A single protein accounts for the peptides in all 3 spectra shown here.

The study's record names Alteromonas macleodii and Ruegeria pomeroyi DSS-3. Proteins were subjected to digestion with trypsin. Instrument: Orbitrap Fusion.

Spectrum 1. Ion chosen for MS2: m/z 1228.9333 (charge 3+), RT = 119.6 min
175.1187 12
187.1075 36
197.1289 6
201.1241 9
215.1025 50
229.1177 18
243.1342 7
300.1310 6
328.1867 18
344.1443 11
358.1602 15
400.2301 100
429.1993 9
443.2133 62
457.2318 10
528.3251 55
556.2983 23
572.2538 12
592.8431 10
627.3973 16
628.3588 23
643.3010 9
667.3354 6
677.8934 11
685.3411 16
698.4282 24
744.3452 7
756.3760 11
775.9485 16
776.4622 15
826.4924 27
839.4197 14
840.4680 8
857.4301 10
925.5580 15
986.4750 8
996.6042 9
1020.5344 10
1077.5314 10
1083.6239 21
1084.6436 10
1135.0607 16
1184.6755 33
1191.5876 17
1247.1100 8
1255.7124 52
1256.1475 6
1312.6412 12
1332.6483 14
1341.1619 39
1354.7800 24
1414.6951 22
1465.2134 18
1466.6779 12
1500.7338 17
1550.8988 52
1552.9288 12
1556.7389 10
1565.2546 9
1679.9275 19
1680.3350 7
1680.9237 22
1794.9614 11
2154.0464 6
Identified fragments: 400.2301 = y3; 443.2133 = b4; 528.3251 = y4; 1255.7124 = y12; 1550.8988 = y15; 215.1025 = b2; 1341.1619 = y25^2; 187.1075 = a2; 1184.6755 = y11; 826.4924 = y7; 698.4282 = y6; 1354.7800 = y13; 628.3588 = y12^2; 556.2983 = b5; 1680.9237 = y16+i; 1414.6951 = y26^2; 1083.6239 = y10; 1679.9275 = y16; 328.1867 = b3; 1465.2134 = y27^2; 229.1177 = internal ID; 1500.7338 = y28^2; 1191.5876 = y22^2; 685.3411 = b6; 775.9485 = y15^2; 627.3973 = y5; 1135.0607 = y21^2; 925.5580 = y8; 358.1602 = internal DLE; 839.4197 = b8-H2O; 1332.6483 = y25-NH3^2; 175.1187 = y1; 1312.6412 = y24^2; 677.8934 = y13^2; 756.3760 = b7; 1794.9614 = y17; 344.1443 = internal LDD; 1556.7389 = y29-NH3^2; 1077.5314 = y20^2; 592.8431 = y11^2; 857.4301 = b8; 996.6042 = y9; 201.1241 = internal ID-CO; 429.1993 = internal DLEA; 1565.2546 = y29^2; 1247.1100 = y23-NH3^2; 840.4680 = y16^2; 986.4750 = b9-H2O; 243.1342 = internal LE; 2154.0464 = y20; 667.3354 = b6-H2O; 300.1310 = internal GNQ; 197.1289 = internal PV
Likeliest peptide: DVIDLEATFGNQLDDEDDEPVVATSAVQAVKPQR [99%]

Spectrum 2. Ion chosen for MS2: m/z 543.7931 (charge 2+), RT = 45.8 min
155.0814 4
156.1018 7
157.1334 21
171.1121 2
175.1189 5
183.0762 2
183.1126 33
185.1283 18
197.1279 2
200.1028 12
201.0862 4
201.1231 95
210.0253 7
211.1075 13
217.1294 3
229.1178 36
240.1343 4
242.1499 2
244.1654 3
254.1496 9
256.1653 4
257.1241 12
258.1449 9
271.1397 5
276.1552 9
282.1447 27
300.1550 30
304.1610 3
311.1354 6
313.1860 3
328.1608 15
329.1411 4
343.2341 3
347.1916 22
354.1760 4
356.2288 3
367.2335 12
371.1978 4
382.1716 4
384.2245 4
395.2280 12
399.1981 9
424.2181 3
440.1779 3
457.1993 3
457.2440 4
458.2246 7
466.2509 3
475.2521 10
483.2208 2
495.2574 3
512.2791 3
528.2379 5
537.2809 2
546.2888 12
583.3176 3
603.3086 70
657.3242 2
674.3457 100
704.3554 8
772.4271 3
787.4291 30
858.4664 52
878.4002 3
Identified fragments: 674.3457 = y7; 201.1231 = a2; 603.3086 = y6; 858.4664 = y9; 229.1178 = b2; 300.1550 = b3; 787.4291 = y8; 282.1447 = b3-H2O; 347.1916 = y3; 157.1334 = internal AL-CO; 185.1283 = internal AL; 328.1608 = internal AGAQ; 211.1075 = b2-H2O; 200.1028 = internal AQ; 257.1241 = internal GAQ; 395.2280 = b4-H2O; 546.2888 = y5; 475.2521 = y4; 258.1449 = y2-H2O; 276.1552 = y2; 458.2246 = y4-NH3; 271.1397 = internal AQA; 457.2440 = y4-H2O; 201.0862 = internal AE; 256.1653 = internal ALA; 313.1860 = internal ALAG; 183.0762 = internal AE-H2O; 657.3242 = y7-NH3; 171.1121 = internal VA; 242.1499 = internal LAG
Likeliest peptide: EVALAGAQAEK [99%]

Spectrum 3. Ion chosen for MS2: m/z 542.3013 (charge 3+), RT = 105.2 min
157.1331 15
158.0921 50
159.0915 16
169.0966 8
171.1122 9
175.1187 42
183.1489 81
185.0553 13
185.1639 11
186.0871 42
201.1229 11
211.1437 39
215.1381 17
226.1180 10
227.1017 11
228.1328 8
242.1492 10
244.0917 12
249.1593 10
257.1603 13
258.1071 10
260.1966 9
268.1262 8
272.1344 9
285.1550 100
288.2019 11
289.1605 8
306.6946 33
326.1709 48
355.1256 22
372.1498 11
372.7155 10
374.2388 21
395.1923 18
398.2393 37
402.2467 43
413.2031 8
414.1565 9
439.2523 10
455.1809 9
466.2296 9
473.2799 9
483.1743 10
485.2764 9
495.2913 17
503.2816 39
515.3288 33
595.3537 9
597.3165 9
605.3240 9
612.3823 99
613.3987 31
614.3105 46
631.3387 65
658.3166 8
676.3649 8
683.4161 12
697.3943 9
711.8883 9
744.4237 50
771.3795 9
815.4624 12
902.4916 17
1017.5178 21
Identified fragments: 285.1550 = b3; 183.1489 = internal LP-CO; 631.3387 = y5; 158.0921 = a2; 744.4237 = y6; 326.1709 = internal PLD; 614.3105 = y5-NH3; 186.0871 = b2; 503.2816 = y4; 211.1437 = internal LP; 398.2393 = b4; 374.2388 = y3; 1017.5178 = y9; 495.2913 = b5; 902.4916 = y8; 257.1603 = a3; 244.0917 = internal EN; 815.4624 = y7; 372.1498 = internal QEN; 242.1492 = internal IQ; 258.1071 = internal QE; 439.2523 = internal LPLD; 372.7155 = y6^2; 260.1966 = y2; 171.1122 = internal AV; 605.3240 = y11-H2O^2; 711.8883 = y13-NH3^2; 228.1328 = internal NL; 268.1262 = b3-NH3; 413.2031 = internal PLDS
Likeliest peptide: NAVLPLDSAIQENLK [99%]

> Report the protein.
RNA polymerase sigma factor RpoD (rpoD, Q5LSL7, Ruegeria pomeroyi).

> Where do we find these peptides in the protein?
EVALAGAQAEK (99-109), DVIDLEATFGNQLDDEDDEPVVATSAVQAVKPQR (179-212), NAVLPLDSAIQENLK (574-588).

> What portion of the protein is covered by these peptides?
Sequence coverage is 9% (60 of 660 residues).